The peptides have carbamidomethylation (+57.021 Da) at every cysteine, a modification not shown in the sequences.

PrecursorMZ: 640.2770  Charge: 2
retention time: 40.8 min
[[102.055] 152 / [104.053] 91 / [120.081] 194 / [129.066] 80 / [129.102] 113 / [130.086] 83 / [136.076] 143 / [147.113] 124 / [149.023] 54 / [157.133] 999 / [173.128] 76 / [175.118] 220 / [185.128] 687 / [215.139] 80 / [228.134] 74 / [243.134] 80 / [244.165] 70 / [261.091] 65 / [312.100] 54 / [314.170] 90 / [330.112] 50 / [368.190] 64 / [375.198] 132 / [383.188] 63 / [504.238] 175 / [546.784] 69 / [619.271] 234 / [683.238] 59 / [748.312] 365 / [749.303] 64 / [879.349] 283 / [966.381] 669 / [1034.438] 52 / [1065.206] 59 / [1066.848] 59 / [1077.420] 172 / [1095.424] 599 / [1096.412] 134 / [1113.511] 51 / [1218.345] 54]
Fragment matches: 175.118 = y1, 375.198 = y3, 504.238 = y4, 619.271 = y5, 748.312 = y6, 879.349 = y7, 966.381 = y8, 1095.424 = y9, 185.128 = b2, 314.170 = b3, 1077.420 = y9-H2O, 383.188 = b4-H2O, 157.133 = a2, 215.139 = internal LE-CO, 243.134 = internal LE, 261.091 = internal ME, 102.055 = Imm-E, 104.053 = Imm-M
Peptide call: ALESMEDEAER - 0.99
Formula: C50H82N14O23S; Share of listed intensity explained: 74%; Source protein: Nucleoporin NSP1-like C-terminal domain-containing protein (AXG93_1052s1190, A0A176VWN8); Residues: 634-644; Organism: Marchantia polymorpha

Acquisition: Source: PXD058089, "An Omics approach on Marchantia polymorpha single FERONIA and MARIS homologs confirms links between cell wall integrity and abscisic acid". The sample analysed here came from Marchantia polymorpha. Recorded for this sample: run type: fraction series; material: thallus with rhizoids; pooled conditions: Tak-1, Tak-2, Mpfer-1, Mpmri-1; extract: strong cation exchange fractionation; fraction: SCX fraction 5. The proteins underwent trypsin digestion. Which instrument and fragmentation? Q Exactive Plus and HCD.